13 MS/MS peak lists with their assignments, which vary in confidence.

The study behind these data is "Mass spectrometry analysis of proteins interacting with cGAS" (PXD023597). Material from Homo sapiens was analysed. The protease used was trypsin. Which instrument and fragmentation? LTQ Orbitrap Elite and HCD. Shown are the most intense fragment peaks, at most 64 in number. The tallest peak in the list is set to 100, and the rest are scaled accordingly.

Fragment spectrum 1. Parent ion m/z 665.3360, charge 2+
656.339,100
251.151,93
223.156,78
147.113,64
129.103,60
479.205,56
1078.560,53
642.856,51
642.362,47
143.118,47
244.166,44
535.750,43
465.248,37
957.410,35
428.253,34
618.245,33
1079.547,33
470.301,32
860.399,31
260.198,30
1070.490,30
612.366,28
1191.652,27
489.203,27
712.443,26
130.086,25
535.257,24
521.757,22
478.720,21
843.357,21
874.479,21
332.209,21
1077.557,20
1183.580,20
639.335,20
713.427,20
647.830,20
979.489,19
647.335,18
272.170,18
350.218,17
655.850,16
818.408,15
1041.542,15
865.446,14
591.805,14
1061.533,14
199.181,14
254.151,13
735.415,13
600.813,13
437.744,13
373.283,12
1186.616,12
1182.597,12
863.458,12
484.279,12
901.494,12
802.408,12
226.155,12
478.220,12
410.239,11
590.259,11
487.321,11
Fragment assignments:
147.113	y1 +K
260.198	y2 +I
373.283	y3 +L
487.321	y4 +N
712.443	y6 +PQ
865.446	y7 +E(+23.96)
1079.547	y9 +VD
251.151	b2 +HL
350.218	b3 +V
465.248	b4 +D
618.245	b5 +E(+23.96)
843.357	b7 +PQ
957.410	b8 +N
479.205	b8 2+
1070.490	b9 +L
535.750	b9 2+
1183.580	b10 +I
129.103	y1-H2O
130.086	y1-NH3
470.301	y4-NH3
1061.533	y9-H2O
332.209	b3-H2O
223.156	a2
656.339	parent-H2O 2+
Top candidate: HLVDEPQNLIK, carrying an aluminium ion in place of three protons (+23.958 Da) at an undetermined site (confidence 0.90)

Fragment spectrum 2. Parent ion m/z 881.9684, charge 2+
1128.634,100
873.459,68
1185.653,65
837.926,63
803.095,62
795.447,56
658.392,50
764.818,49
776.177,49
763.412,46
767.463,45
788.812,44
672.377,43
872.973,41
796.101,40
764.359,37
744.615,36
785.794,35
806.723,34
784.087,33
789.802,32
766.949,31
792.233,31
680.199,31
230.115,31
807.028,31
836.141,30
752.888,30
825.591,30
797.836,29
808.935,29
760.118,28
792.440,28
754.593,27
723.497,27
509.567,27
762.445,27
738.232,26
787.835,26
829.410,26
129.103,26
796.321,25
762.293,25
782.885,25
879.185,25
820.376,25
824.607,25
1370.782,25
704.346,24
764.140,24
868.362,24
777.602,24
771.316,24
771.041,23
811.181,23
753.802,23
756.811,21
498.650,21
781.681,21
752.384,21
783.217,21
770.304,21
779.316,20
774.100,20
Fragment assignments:
658.392	y6
795.447	y7 +H
1128.634	y10 +PVH
1370.782	y12 +GK(+57.02)
230.115	b3 +GAT
752.384	b14 2+
129.103	y1-H2O
808.935	y14-H2O 2+
872.973	parent-H2O 2+
873.459	parent-NH3 2+
752.888	b14 2+ M+1
Top candidate: GATYGK(+57.02)PVHHGVNQLK (confidence 0.20) or GATYGKPVH(+57.02)HGVNQLK (confidence 0.15) or anything else (confidence 0.65)

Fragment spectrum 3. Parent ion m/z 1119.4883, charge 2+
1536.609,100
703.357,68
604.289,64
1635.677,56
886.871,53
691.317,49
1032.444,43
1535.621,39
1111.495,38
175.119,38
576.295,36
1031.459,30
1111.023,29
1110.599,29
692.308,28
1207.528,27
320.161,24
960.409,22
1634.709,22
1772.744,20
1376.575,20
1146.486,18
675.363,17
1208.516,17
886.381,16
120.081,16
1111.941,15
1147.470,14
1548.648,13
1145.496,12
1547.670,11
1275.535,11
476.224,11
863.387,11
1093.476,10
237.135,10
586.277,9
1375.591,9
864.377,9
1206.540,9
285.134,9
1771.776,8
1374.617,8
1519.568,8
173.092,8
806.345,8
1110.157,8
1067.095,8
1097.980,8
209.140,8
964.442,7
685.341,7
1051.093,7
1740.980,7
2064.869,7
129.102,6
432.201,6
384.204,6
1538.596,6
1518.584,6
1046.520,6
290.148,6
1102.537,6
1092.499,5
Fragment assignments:
175.119	y1 +R
290.148	y2 +D
476.224	y3 +W
692.308	y5 +SQ(+0.98)
1032.444	y8 +PQD
1146.486	y9 +N
1375.591	y11 +TQ
1535.621	y12 +C(+57.02)
1634.709	y13 +V
886.381	y14 2+ +H
173.092	b2 +TA
320.161	b3 +F
604.289	b5 +FH
703.357	b6 +V
863.387	b7 +C(+57.02)
964.442	b8 +T
1092.499	b9 +Q
1206.540	b10 +N
1518.584	y12-NH3
586.277	b5-H2O
685.341	b6-H2O
576.295	a5
675.363	a6
384.204	int. FHV
432.201	int. FFH
120.081	F immonium
Top candidate: TAFFHVC(+57.02)TQNPQDSQ(+0.98)WDR (confidence 0.60) or TAFFHVC(+57.02)TQNPQ(+0.98)DSQWDR (confidence 0.25) or TAFFHVC(+57.02)TQN(+0.98)PQDSQWDR (confidence 0.05) or TAFFHVC(+57.02)TQ(+0.98)NPQDSQWDR (confidence 0.05)

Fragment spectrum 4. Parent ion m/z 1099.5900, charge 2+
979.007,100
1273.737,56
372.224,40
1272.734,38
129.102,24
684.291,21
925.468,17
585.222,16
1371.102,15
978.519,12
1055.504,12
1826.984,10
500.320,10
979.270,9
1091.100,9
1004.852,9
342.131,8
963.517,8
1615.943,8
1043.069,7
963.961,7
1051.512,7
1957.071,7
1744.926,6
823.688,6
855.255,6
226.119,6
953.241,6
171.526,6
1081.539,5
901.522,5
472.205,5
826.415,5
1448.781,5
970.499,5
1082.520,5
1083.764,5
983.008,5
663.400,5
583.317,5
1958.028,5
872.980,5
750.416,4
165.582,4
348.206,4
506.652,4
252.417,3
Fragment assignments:
372.224	y3 +PQK
500.320	y4 +K
663.400	y5 +Y
750.416	y6 +S
1273.737	y11
1744.926	y16
872.980	y16 2+
979.007	y18 2+ +PD
1043.069	y19 2+ +K
583.317	b5
826.415	b8 +GGE
925.468	b9 +V
1448.781	b14
1826.984	b17 +SYK
129.102	y1-H2O
970.499	y18-NH3 2+
1091.100	parent-NH3 2+
226.119	int. PQ
342.131	int. PDE
585.222	int. PDEGGE
Top candidate: LKPDEGGEVPVLN(+0.98)VSYKPQK (confidence 0.75) or anything else (confidence 0.25)

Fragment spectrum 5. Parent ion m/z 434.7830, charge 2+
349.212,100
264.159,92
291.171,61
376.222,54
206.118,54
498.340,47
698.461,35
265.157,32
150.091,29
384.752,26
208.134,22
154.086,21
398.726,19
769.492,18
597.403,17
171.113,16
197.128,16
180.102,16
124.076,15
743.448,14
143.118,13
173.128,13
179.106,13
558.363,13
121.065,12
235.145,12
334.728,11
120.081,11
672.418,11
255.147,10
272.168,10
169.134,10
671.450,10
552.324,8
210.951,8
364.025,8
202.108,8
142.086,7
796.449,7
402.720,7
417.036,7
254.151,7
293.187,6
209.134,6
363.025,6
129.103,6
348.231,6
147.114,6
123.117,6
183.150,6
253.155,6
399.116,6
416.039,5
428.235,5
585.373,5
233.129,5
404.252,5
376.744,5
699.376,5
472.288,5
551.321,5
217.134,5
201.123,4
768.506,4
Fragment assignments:
272.168	y2 +PR
472.288	y4 +SL
585.373	y5 +I
293.187	y5 2+
698.461	y6 +I
171.113	b1 +(+57.02)-L
597.403	b5
255.147	y2-NH3
143.118	a1
Top candidate: (+57.02)-LIISLPR (confidence 0.20) or (+57.02)-LLLSLPR (confidence 0.20) or anything else (confidence 0.60)

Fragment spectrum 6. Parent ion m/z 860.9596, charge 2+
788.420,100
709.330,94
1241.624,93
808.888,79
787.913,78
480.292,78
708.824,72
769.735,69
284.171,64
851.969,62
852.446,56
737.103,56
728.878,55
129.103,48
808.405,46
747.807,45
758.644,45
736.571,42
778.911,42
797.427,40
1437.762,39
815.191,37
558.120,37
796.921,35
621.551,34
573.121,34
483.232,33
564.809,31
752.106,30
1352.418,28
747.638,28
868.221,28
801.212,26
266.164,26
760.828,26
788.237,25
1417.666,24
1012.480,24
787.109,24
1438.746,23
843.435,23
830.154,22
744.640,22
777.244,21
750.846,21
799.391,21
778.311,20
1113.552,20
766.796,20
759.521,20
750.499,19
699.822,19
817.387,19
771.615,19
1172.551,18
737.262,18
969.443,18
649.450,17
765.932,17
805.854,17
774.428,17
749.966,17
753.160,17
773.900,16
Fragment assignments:
284.171	y2 +HK
480.292	y4 +PV
483.232	b4
1012.480	b8
1113.552	b9 +T
1241.624	b10 +K
1437.762	b12 +PV
787.913	b13 2+ +H
129.103	y1-H2O
773.900	y13-H2O 2+
778.911	b13-H2O 2+
851.969	parent-H2O 2+
852.446	parent-NH3 2+
788.420	b13 2+ M+1
Top candidate: RNPDTQ(+0.98)WITKPVHK (confidence 0.50) or anything else (confidence 0.50)

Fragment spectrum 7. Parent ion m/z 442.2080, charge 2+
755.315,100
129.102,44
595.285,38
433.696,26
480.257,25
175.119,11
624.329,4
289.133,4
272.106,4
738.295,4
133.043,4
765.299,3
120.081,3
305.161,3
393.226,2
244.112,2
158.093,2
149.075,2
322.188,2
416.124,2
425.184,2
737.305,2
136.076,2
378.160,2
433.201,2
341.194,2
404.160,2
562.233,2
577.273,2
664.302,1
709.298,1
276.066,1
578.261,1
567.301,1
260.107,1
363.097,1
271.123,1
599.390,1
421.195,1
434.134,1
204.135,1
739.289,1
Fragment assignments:
175.119	y1 +R
322.188	y2 +F
393.226	y3 +A
480.257	y4 +S
595.285	y5 +D
755.315	y6 +C(+57.02)
378.160	y6 2+
289.133	b2 +KC(+57.02)
404.160	b3 +D
562.233	b5 +SA
709.298	b6 +F
158.093	y1-NH3
305.161	y2-NH3
577.273	y5-H2O
578.261	y5-NH3
737.305	y6-H2O
738.295	y6-NH3
271.123	b2-H2O
272.106	b2-NH3
433.201	parent-H2O 2+
433.696	parent-NH3 2+
276.066	int. C(+57.02)D
363.097	int. C(+57.02)DS
434.134	int. C(+57.02)DSA
120.081	F immonium
133.043	C(cam) immonium
Top candidate: KC(+57.02)DSAFR (confidence 0.99)
Modifications: carbamidomethylation on C2; Matched intensity: 77%; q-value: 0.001; Peptide ends: one end was not made by the enzyme

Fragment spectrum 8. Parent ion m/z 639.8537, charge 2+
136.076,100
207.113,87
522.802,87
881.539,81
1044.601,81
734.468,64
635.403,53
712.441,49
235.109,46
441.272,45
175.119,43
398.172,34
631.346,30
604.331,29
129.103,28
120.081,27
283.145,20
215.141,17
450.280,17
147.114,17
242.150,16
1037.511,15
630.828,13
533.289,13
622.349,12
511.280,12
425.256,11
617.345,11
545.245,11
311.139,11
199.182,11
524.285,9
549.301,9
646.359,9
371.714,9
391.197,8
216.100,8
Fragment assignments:
175.119	y1 +R
450.280	y3 +FK
635.403	y4 +K(+57.02)
734.468	y5 +V
881.539	y6 +F
441.272	y6 2+
1044.601	y7 +Y
522.802	y7 2+
604.331	y8 2+ +Y
235.109	b2 +AY
398.172	b3 +Y
545.245	b4 +F
207.113	a2
631.346	parent-NH3 2+
283.145	int. YF-CO
311.139	int. YF
120.081	F immonium
136.076	Y immonium
Top candidate: AYYFVK(+57.02)FKR (confidence 0.70) or anything else (confidence 0.30)

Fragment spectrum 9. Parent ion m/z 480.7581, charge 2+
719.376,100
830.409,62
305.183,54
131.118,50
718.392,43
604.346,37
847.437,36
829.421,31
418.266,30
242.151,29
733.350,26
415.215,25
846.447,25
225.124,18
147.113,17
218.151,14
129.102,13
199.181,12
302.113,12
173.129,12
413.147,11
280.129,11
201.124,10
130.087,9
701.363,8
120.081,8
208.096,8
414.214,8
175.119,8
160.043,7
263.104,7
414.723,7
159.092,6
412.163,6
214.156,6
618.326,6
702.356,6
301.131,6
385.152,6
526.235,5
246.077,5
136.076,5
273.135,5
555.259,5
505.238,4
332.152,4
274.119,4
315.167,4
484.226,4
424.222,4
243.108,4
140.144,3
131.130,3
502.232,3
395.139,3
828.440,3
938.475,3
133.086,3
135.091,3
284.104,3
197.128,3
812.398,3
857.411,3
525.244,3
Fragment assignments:
147.113	y1 +K
218.151	y2 +A
305.183	y3 +S
418.266	y4 +L
604.346	y5 +W
719.376	y6 +N(+0.98)
847.437	y7 +Q
424.222	y7 2+
242.151	b2 +IQ
129.102	y1-H2O
130.087	y1-NH3
201.124	y2-NH3
701.363	y6-H2O
702.356	y6-NH3
829.421	y7-H2O
830.409	y7-NH3
415.215	y7-H2O 2+
225.124	b2-NH3
525.244	b4-H2O
526.235	b4-NH3
214.156	a2
274.119	int. N(+0.98)W-CO
302.113	int. N(+0.98)W
502.232	int. N(+0.98)WLS
159.092	W immonium
Top candidate: IQN(+0.98)WLSAK (confidence 0.99)
Modifications: deamidation on N3; Matched intensity: 61%; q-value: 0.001

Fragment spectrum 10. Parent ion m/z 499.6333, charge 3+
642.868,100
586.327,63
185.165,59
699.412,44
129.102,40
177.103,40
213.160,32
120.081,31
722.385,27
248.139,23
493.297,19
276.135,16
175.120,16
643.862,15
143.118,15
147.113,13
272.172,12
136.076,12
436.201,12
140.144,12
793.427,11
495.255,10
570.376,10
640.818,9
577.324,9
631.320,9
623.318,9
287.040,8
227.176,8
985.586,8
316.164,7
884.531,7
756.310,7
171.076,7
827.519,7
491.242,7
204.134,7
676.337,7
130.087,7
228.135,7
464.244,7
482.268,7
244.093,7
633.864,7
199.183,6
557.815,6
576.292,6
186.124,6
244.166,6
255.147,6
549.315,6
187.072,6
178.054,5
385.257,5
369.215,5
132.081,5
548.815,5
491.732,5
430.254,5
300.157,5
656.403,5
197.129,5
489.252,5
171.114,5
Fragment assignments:
175.120	y1 +R
272.172	y2 +P
385.257	y3 +L
570.376	y4 +K(+57.02)
699.412	y5 +E
827.519	y6 +K
884.531	y7 +G
985.586	y8 +T
493.297	y8 2+
557.815	y9 2+ +E
586.327	y10 2+ +G
642.868	y11 2+ +L
213.160	b2 +VL
255.147	y2-NH3
548.815	y9-H2O 2+
577.324	y10-H2O 2+
633.864	y11-H2O 2+
185.165	a2
143.118	int. LG-CO
171.114	int. LG
186.124	int. GK
187.072	int. GE
199.183	int. LL-CO
227.176	int. LL
300.157	int. LGE
549.315	y9-H2O 2+ M+1
Top candidate: VLLGETGKEK(+57.02)LPR (confidence 0.85) or anything else (confidence 0.15)
Modifications: carbamidomethylation on K10; Matched intensity: 52%; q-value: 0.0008

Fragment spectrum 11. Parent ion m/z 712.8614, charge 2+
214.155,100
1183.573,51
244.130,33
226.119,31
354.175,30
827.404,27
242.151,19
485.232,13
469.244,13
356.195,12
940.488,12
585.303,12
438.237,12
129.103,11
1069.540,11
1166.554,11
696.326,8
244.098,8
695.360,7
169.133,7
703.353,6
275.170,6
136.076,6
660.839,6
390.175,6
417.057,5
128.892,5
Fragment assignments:
275.170	y2 +QK
438.237	y3 +Y
585.303	y4 +F
827.404	y6 +NQ
940.488	y7 +I
1069.540	y8 +E
1183.573	y9 +N
242.151	b2 +(+57.02)-AL
356.195	b3 +N
485.232	b4 +E
129.103	y1-H2O
696.326	y5-NH3
1166.554	y9-NH3
214.155	a2
390.175	int. NQF
136.076	Y immonium
Top candidate: (+57.02)-ALNEINQFYQK (confidence 0.70) or anything else (confidence 0.30)

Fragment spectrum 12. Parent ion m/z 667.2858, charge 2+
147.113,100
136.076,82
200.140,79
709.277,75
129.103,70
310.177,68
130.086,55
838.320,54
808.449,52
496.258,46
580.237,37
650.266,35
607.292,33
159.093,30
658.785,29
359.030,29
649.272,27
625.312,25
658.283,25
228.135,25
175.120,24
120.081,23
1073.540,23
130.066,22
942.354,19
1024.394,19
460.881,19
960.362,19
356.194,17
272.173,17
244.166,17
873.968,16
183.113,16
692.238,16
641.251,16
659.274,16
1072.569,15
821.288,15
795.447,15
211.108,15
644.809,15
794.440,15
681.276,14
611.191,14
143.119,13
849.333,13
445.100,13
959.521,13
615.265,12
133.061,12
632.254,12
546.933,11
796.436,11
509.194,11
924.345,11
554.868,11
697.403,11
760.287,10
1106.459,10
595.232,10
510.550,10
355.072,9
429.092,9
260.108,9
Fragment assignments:
147.113	y1 +K
310.177	y2 +Y
496.258	y3 +W
228.135	b2 +NL
356.194	b3 +Q
509.194	b4 +E(+23.96)
580.237	b5 +A
709.277	b6 +E
838.320	b7 +E
1024.394	b8 +W
129.103	y1-H2O
130.086	y1-NH3
607.292	y4-H2O
211.108	b2-NH3
821.288	b7-NH3
200.140	a2
658.283	parent-H2O 2+
136.076	Y immonium
159.093	W immonium
658.785	parent-H2O 2+ M+1
Top candidate: NLQEAEEWYK with an aluminium ion in place of three protons (+23.958 Da) (unlocalised) (confidence 0.90)

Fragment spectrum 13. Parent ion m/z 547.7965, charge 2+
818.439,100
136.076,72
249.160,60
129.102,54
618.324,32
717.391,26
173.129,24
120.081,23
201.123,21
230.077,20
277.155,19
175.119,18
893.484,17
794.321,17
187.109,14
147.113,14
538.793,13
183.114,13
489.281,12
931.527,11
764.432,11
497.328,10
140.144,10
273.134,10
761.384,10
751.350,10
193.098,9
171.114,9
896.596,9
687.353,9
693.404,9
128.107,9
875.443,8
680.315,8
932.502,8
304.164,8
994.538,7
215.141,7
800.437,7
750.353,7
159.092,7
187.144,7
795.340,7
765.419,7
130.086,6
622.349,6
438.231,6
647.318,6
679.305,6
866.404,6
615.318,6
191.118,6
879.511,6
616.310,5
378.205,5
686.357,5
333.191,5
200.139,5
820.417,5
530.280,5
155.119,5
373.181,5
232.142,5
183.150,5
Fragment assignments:
175.119	y1 +R
489.281	y4 +NTV
618.324	y5 +Q(+0.98)
717.391	y6 +V
818.439	y7 +T
931.527	y8 +L
277.155	b2 +YL
378.205	b3 +T
800.437	y7-H2O
249.160	a2
538.793	parent-H2O 2+
173.129	int. TV-CO
183.114	int. TV-H2O
187.144	int. LT-CO
201.123	int. TV
215.141	int. LT
136.076	Y immonium
Top candidate: YLTVQ(+0.98)NTVR (confidence 0.95)
Modifications: deamidation on Q5; Matched intensity: 50%; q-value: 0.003